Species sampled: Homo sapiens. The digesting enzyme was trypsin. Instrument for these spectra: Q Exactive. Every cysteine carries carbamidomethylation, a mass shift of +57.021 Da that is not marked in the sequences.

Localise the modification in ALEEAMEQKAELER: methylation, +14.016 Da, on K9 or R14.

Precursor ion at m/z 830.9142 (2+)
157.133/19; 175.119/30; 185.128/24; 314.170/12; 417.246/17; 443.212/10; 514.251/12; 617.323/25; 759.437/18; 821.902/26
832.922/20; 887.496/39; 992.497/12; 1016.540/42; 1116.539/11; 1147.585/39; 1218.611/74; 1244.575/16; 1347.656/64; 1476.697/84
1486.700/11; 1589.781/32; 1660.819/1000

Putting the modification on K9 matches y1 at 175.119, y3 at 417.246 and y5 at 617.323; putting it on R14 does not. The peptide is ALEEAMEQK(me)AELER; the site is K9.

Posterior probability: 0.90
Fragment assignments: 157.133 is a2 | 175.119 is y1 | 185.128 is b2 | 314.170 is b3 | 417.246 is y3 | 443.212 is b4 | 514.251 is b5 | 617.323 is y5 | 759.437 is y6 | 821.902 is precursor-H2O++ | 887.496 is y7 | 1016.540 is y8 | 1147.585 is y9 | 1218.611 is y10 | 1244.575 is b11 | 1347.656 is y11 | 1476.697 is y12 | 1486.700 is b13 | 1589.781 is y13 | 1660.819 is precursor